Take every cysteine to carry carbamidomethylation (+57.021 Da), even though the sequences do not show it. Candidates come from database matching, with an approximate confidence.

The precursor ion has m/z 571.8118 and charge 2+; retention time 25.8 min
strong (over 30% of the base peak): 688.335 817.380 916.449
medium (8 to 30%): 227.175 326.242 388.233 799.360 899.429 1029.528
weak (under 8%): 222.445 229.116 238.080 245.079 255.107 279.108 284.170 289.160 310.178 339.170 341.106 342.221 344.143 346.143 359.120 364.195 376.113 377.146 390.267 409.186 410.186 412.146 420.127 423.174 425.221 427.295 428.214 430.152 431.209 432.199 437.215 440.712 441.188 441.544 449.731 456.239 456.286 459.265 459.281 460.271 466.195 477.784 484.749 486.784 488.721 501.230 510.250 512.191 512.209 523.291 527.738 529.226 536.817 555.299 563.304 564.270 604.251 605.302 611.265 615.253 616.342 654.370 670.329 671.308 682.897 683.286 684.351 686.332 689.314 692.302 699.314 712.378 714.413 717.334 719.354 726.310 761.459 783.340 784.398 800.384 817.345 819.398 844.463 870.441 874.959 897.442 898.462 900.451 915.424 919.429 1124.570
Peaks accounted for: 289.160 y2, 388.233 y3, 459.265 y4, 688.335 y6, 817.380 y7, 916.449 y8, 1029.528 y9, 227.175 b2, 326.242 b3, 684.351 b6, 670.329 y6-H2O, 671.308 y6-NH3, 799.360 y7-H2O, 229.116 int. VE, 341.106 int. EDN-H2O, 344.143 int. VED, 359.120 int. EDN, 430.152 int. EDNA
Match: LLVEDNAVNR (99%)
PTMs: none; Error: -0.1 ppm; Bonds covered: 7 of 9; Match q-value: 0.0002; From protein: histidine kinase (CCNA_02587, A0A0H3CAX2); Protein's organism: Caulobacter vibrioides; Precursor neutral mass: 1141.609 Da; Peptide ends: one end was not made by the enzyme

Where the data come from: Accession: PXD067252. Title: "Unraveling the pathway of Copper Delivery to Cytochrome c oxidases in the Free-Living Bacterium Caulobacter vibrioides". Organism(s): Caulobacter vibrioides NA1000. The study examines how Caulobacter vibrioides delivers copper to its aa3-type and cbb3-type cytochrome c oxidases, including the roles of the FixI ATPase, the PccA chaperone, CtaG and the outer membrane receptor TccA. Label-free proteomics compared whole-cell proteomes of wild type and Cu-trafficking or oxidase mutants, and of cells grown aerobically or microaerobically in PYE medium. The sample: strain: NA1000; material: whole cells. Proteolytic enzyme: trypsin. MS instrument: timsTOF Pro.